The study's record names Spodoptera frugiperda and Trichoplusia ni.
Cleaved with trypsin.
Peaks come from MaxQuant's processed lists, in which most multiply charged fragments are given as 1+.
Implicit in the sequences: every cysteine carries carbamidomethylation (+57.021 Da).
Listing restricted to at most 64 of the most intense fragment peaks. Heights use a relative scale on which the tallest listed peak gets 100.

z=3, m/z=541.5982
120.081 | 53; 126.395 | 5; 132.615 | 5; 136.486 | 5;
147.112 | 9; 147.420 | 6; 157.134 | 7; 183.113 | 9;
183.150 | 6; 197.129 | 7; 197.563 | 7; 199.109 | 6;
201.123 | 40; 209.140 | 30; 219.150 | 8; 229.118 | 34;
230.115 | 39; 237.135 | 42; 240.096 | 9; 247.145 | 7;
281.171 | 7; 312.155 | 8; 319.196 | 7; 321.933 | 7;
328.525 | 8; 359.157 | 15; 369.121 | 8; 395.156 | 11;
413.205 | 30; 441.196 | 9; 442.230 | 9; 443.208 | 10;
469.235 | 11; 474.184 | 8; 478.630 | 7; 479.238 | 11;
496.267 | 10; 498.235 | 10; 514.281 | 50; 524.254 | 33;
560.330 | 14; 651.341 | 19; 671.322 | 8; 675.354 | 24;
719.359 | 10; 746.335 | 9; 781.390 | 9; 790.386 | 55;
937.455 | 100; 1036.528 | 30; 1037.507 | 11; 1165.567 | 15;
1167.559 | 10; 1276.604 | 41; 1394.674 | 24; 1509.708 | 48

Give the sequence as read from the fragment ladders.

The precursor has m/z 541.5982 and charge 3+, which gives a neutral mass of 1621.773 Da.

y-ion series, C-terminus onward, starting at 19.018 (water plus a proton):
y1 147.112: +128.094 = K
y 560.330: +413.218 = an unread stretch
y 675.354: +115.024 = D
y 790.386: +115.032 = D
y 937.455: +147.069 = F
y 1036.528: +99.073 = V
y 1165.567: +129.039 = E
y 1394.674: +229.107 = possibly Q + T
y 1509.708: +115.034 = D
The whole peptide (MH+) lies 113.07 above the last y ion, matching L/I

From these steps alone: LD(229.107 Da)EVFDD(413.218 Da)K. L stands for leucine or isoleucine, which have the same mass.

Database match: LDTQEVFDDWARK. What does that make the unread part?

The gap of 229.107 is TQ, calculated 229.106.
The gap of 413.218 is WAR, calculated 413.218.
The peptide's calculated mass is 1621.774 Da.

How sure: near certain
Ions assigned:
120.081  F immonium
147.112  y1
201.123  a2
219.150  internal VF-CO
229.118  b2
230.115  internal TQ
247.145  internal VF
312.155  b3-H2O
359.157  internal TQE
441.196  b4-NH3
469.235  y7^2
474.184  internal DTQE
560.330  y4
675.354  y5
790.386  y6
937.455  y7
1036.528  y8
1165.567  y9
1276.604  y10-NH3
1394.674  y11
1509.708  y12